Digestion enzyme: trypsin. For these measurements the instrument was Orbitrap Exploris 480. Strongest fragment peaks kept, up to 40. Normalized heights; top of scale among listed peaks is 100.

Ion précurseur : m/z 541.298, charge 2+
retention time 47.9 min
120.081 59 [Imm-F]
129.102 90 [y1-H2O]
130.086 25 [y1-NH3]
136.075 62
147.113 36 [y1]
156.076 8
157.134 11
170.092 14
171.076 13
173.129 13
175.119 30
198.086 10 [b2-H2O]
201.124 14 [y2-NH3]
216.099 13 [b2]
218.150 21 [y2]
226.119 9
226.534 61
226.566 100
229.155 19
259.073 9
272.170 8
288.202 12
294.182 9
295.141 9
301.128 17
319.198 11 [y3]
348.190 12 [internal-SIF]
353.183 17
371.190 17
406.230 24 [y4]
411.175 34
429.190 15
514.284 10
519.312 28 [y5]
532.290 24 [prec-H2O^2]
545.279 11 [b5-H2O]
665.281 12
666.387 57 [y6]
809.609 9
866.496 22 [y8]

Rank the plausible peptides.
QSSIFLSTAK (prob. 0.99)

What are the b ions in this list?
b2.

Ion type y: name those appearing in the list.
y1, y2, y3, y4, y5, y6 and y8.

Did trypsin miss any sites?
None.